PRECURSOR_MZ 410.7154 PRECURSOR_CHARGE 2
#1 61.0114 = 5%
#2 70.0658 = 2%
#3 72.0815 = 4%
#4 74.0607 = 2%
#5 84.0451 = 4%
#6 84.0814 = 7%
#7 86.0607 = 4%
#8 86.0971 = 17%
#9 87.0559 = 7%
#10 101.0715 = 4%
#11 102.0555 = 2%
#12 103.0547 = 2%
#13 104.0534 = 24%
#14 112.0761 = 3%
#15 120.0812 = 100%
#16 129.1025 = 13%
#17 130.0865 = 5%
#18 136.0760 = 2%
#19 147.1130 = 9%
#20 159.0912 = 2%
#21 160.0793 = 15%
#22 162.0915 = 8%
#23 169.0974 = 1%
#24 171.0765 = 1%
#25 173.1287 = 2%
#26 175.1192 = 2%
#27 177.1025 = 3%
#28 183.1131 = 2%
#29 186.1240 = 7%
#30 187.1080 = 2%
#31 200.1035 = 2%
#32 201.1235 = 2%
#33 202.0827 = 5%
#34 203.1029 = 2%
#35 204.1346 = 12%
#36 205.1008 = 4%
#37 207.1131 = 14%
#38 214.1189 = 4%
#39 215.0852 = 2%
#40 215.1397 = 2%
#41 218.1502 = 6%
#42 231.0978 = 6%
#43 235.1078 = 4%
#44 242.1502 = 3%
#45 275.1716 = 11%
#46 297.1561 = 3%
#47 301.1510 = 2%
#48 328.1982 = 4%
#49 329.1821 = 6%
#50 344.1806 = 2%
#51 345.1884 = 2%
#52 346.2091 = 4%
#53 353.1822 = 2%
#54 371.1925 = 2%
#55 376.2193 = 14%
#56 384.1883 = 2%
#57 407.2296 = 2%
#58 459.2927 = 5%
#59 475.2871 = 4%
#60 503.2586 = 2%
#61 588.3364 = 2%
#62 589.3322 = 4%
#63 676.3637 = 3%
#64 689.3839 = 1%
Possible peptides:
- MTEIQAK [secure, 99%]
PTMs: none
Calculated monoisotopic mass: 819.4160 Da
Precursor error: +0.3 ppm
Backbone bonds with an ion: 6 of 6
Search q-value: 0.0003
Protein match: UDP-N-acetylenolpyruvoylglucosamine reductase (murB, P61431)
Position in protein: 199-205
Organism: Staphylococcus aureus
Order not fixed by the main ion series: none
Annotated peaks: 74.0607: immonium T; 84.0451: immonium E-H2O; 84.0814: immonium K-NH3; 86.0971: immonium L/I; 101.0715: immonium Q; 102.0555: immonium E; 104.0534: immonium M; 129.1025: y1-H2O; 130.0865: y1-NH3; 147.1130: y1; 201.1235: y2-NH3; 205.1008: a2; 215.0852: b2-H2O; 218.1502: y2; 328.1982: y3-H2O; 329.1821: y3-NH3; 344.1806: int(TEI); 346.2091: y3; 353.1822: int(EIQ-H2O); 371.1925: int(EIQ); 459.2927: y4; 588.3364: y5; 689.3839: y6

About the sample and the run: The sample was taken from Staphylococcus aureus. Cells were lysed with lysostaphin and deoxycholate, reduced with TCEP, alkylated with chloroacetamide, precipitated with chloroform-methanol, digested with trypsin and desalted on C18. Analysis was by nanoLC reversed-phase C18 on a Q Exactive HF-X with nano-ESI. Conditions of this sample: strain: SA191REV (sequence type 239); material: cells; medium: LB. The digestion used trypsin.